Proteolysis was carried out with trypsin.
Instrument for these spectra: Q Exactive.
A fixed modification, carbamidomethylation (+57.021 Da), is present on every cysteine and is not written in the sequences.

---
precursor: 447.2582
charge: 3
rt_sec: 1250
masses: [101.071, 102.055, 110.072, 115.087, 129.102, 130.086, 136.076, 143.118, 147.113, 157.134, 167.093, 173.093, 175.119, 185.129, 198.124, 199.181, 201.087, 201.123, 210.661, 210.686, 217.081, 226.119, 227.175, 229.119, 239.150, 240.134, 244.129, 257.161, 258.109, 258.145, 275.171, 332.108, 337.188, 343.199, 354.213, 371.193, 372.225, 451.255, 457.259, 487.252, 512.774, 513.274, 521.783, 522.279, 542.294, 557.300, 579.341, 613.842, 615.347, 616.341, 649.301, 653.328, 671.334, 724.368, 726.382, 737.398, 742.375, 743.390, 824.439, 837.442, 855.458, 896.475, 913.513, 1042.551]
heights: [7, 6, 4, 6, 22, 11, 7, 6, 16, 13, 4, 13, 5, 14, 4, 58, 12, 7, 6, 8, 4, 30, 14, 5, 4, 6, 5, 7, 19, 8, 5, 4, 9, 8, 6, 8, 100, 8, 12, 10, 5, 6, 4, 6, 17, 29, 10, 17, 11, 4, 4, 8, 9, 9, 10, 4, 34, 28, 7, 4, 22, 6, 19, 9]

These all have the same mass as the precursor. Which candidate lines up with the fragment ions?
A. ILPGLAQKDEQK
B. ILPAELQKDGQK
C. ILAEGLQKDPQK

C, which is ILAEGLQKDPQK. Count the b and y ions that match: 5 for A, 5 for B and 13 for C.

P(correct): 0.99
Interpreted peaks:
- imm Q, 101.071
- imm E, 102.055
- y1-H2O, 129.102
- y1-NH3, 130.086
- y1, 147.113
- int. LA-CO, 157.134
- int. AE-CO, 173.093
- int. LA, 185.129
- int. PQ-CO, 198.124
- a2, 199.181
- int. AE, 201.087
- int. PQ, 226.119
- b2, 227.175
- y4++, 244.129
- y2-H2O, 257.161
- int. AEG, 258.109
- y2-NH3, 258.145
- y2, 275.171
- y3-H2O, 354.213
- int. LAEG, 371.193
- y3, 372.225
- y8++, 457.259
- y4, 487.252
- y9-H2O++, 512.774
- y9-H2O++ isotope, 513.274
- y9++, 521.783
- y10++, 557.300
- y11++, 613.842
- y5, 615.347
- y6-NH3, 726.382
- y8, 913.513
- y9, 1042.551